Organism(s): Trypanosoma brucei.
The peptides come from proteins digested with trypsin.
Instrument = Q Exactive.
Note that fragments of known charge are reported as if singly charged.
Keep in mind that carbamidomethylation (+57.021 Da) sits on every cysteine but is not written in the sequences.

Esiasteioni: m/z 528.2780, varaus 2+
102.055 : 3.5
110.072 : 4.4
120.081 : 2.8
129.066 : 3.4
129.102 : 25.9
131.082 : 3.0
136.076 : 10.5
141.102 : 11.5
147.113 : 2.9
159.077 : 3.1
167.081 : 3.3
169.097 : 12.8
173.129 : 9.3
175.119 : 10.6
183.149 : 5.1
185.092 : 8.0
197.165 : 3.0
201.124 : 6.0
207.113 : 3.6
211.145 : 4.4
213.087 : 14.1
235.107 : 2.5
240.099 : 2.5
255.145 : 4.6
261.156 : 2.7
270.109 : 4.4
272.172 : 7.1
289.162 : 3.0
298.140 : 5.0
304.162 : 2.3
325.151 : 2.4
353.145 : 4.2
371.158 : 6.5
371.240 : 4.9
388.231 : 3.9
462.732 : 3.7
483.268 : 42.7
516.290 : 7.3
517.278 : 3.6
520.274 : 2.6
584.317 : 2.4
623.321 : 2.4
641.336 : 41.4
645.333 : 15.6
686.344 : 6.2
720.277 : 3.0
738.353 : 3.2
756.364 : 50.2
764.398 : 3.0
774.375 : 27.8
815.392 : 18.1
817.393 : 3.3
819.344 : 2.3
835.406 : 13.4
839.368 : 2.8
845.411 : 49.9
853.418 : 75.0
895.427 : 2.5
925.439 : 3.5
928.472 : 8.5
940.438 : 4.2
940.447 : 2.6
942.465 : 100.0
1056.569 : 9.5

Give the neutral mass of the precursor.
Take the m/z, subtract 1.00728, multiply what remains by 2, and you get 1054.541 Da.

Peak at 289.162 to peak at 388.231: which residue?
Observed 99.069, residue mass 99.068, matched to valine (V).

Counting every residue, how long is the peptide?
Its length is 9 residues.

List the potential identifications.
IPAEEQVNR, probability 99%

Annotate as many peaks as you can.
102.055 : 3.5 imm E
110.072 : 4.4 none
120.081 : 2.8 none
129.066 : 3.4 none
129.102 : 25.9 none
131.082 : 3.0 none
136.076 : 10.5 none
141.102 : 11.5 none
147.113 : 2.9 none
159.077 : 3.1 none
167.081 : 3.3 none
169.097 : 12.8 none
173.129 : 9.3 none
175.119 : 10.6 y1
183.149 : 5.1 a2
185.092 : 8.0 none
197.165 : 3.0 none
201.124 : 6.0 none
207.113 : 3.6 none
211.145 : 4.4 b2
213.087 : 14.1 none
235.107 : 2.5 none
240.099 : 2.5 none
255.145 : 4.6 none
261.156 : 2.7 none
270.109 : 4.4 none
272.172 : 7.1 none
289.162 : 3.0 y2
298.140 : 5.0 PAE internal
304.162 : 2.3 none
325.151 : 2.4 none
353.145 : 4.2 none
371.158 : 6.5 none
371.240 : 4.9 none
388.231 : 3.9 y3
462.732 : 3.7 y8-H2O++
483.268 : 42.7 none
516.290 : 7.3 y4
517.278 : 3.6 none
520.274 : 2.6 none
584.317 : 2.4 none
623.321 : 2.4 none
641.336 : 41.4 none
645.333 : 15.6 y5
686.344 : 6.2 none
720.277 : 3.0 none
738.353 : 3.2 none
756.364 : 50.2 y6-H2O
764.398 : 3.0 none
774.375 : 27.8 y6
815.392 : 18.1 none
817.393 : 3.3 none
819.344 : 2.3 none
835.406 : 13.4 none
839.368 : 2.8 none
845.411 : 49.9 y7
853.418 : 75.0 none
895.427 : 2.5 none
925.439 : 3.5 y8-NH3
928.472 : 8.5 none
940.438 : 4.2 none
940.447 : 2.6 none
942.465 : 100.0 y8
1056.569 : 9.5 none

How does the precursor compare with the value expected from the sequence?
A theoretical m/z of 528.2776 puts the error at +0.7 ppm.

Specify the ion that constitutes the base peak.
Ion: y8. m/z: 942.465. Corresponds to the last 8 residues (PAEEQVNR), charge 1+.

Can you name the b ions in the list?
b2.

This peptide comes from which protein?
Importin beta-1 subunit, putative (Tb10.70.4720, Q38BV5), residues 20 to 28.